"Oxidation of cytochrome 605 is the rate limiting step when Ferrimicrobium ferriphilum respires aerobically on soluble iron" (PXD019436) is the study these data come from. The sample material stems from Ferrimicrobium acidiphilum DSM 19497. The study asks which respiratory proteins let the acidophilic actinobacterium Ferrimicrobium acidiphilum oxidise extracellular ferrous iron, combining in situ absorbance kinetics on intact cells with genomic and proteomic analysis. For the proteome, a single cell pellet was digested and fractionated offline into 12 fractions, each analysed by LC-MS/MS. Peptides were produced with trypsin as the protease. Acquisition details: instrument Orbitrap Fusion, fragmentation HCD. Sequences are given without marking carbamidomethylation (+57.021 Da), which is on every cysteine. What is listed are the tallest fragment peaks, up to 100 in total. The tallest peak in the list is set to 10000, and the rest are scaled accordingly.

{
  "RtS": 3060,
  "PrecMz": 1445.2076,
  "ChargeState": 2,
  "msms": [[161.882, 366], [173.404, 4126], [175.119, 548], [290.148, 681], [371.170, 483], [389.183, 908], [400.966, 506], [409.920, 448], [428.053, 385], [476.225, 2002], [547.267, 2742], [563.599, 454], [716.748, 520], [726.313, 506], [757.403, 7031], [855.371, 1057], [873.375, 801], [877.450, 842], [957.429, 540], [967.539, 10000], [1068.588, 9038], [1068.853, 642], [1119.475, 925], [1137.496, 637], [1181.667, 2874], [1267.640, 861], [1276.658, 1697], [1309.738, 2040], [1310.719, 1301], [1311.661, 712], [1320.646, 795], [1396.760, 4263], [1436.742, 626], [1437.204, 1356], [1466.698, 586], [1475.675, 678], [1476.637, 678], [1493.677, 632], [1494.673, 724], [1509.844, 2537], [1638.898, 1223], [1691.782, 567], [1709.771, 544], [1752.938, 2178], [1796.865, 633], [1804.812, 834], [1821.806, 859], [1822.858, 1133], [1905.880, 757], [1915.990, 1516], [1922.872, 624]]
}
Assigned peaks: [(175.119, "y1"), (290.148, "y2"), (371.170, "internal PTW[Trp->Kynurenin]-H2O"), (389.183, "internal PTW[Trp->Kynurenin]"), (476.225, "y3"), (547.267, "y4"), (726.313, "b6"), (757.403, "y6"), (855.371, "b7-H2O"), (873.375, "b7"), (967.539, "y8"), (1068.588, "y9"), (1119.475, "b9-H2O"), (1137.496, "b9"), (1181.667, "y10"), (1267.640, "y21-H2O 2+"), (1276.658, "y21 2+"), (1309.738, "y11"), (1311.661, "y22-NH3 2+"), (1396.760, "y12"), (1475.675, "b12-H2O"), (1476.637, "b12-NH3"), (1493.677, "b12"), (1494.673, "b12 isotope"), (1509.844, "y13"), (1638.898, "y14"), (1752.938, "y15"), (1804.812, "b15-NH3"), (1821.806, "b15"), (1905.880, "b16-NH3"), (1915.990, "y16"), (1922.872, "b16")]
Peptide: SYSPTW[Trp->Kynurenin]FTYNELSQITPLPIAWDR
Posterior probability: 85%
Molecular formula: C135H193N31O40
Bonds covered: 17 of 23
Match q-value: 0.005
Protein match: Periplasmic oligopeptide-binding protein (oppA, A0A0D8FXN5)
Location: 191-214
Observed mass: 2888.401 Da
Order taken from the database: S1-S3, P4-W6, P17-L18, P19-I20